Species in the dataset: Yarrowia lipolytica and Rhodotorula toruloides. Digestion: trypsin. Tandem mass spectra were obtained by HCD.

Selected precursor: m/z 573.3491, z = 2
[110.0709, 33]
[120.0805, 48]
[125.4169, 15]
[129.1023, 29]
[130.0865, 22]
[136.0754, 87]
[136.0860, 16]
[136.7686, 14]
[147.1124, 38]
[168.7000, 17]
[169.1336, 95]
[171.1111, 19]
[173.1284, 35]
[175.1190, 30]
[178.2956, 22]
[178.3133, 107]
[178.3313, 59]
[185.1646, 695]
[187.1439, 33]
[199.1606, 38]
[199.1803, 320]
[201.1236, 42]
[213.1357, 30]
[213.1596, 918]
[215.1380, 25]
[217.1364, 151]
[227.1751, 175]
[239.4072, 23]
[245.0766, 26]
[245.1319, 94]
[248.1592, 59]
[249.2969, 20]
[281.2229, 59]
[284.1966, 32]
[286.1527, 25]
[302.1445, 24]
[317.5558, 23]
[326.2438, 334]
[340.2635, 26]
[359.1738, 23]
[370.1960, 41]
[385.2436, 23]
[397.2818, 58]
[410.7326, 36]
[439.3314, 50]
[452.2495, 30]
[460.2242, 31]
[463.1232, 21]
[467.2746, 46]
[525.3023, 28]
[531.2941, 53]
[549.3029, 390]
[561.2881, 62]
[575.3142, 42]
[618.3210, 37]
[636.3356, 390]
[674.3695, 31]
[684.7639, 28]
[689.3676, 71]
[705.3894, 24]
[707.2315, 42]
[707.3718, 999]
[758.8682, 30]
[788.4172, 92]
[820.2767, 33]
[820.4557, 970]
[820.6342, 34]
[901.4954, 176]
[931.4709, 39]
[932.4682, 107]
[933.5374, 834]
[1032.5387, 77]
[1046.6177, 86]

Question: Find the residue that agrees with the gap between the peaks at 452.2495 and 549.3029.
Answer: Gap of 97.0534 observed, consistent with residue mass 97.0528 for proline (P).

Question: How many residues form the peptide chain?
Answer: 11 residues long.

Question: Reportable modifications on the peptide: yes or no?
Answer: The answer is no.

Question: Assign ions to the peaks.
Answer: y1 +K = 147.1124, y2 +T = 248.1592, y4 +GF = 452.2495, y5 +P = 549.3029, y6 +S = 636.3356, y7 +A = 707.3718, y8 +I = 820.4557, y8++ = 410.7326, y9 +I = 933.5374, y9++ = 467.2746, y10 +L = 1046.6177, b2 +VL = 213.1596, b3 +I = 326.2438, b4 +I = 439.3314, y1-H2O = 129.1023, y1-NH3 = 130.0865, y5-H2O = 531.2941, y6-H2O = 618.3210, y7-H2O = 689.3676, a2 = 185.1646, internal LI-CO = 199.1803, internal LI = 227.1751, internal IIAS = 385.2436, immonium F = 120.0805

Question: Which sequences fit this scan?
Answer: VLIIASPGFTK
Assignment confidence: 99%

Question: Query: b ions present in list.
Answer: b2, b3 and b4.

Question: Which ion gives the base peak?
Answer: The ion y7 accounts for m/z 707.3718: the last 7 residues (ASPGFTK), charge 1+.

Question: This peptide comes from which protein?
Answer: Protein DOM34 homolog (RHTO0S_25e01772g, A0A061BQJ9, Rhodotorula toruloides), residues 237 to 247 (other genes whose proteins hold it: 2).

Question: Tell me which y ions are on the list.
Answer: y1, y2, y4, y5, y6, y7, y8, y9 and y10.